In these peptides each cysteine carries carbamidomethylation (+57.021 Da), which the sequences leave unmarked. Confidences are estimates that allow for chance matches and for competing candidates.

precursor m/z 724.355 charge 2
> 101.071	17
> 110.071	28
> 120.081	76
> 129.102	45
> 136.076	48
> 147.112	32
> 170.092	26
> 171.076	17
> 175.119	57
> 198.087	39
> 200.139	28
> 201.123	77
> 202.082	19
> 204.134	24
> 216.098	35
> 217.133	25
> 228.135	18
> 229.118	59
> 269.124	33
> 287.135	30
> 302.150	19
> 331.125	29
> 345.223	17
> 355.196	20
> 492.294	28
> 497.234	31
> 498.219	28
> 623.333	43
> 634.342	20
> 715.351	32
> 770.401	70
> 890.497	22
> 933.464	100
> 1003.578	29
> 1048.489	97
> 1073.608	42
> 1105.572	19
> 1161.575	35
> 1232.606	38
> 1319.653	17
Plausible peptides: {"QSALDYFMFAVR": "near certain, 99%"}
Molecular formula: C67H98N16O18S | Monoisotopic mass: 1446.6966 Da | Explained intensity: 69% | Backbone bonds with an ion: 10 of 11 | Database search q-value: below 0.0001 | Protein match: Opioid growth factor receptor (OGFR, Q9NZT2) | Location: 251-262 | Taxon: Homo sapiens | Measured neutral mass: 1446.695 Da
Labelled peaks:
m/z 175.119: y1 +R
m/z 345.223: y3 +AV
m/z 492.294: y4 +F
m/z 623.333: y5 +M
m/z 770.401: y6 +F
m/z 933.464: y7 +Y
m/z 1048.489: y8 +D
m/z 1161.575: y9 +L
m/z 1232.606: y10 +A
m/z 1319.653: y11 +S
m/z 216.098: b2 +QS
m/z 287.135: b3 +A
m/z 198.087: b2-H2O
m/z 269.124: b3-H2O
m/z 497.234: b5-H2O
m/z 498.219: b5-NH3
m/z 101.071: a1
m/z 715.351: precursor-H2O 2+
m/z 201.123: int. LD-CO
m/z 229.118: int. LD
m/z 120.081: immonium F
m/z 136.076: immonium Y

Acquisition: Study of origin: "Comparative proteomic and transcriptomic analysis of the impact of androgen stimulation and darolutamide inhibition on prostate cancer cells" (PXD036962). Organism of origin: Homo sapiens. Conditions of this sample: strain: VCaP; material: prostate cancer cell line. Digested with trypsin. Which instrument and fragmentation? Q Exactive Plus and HCD.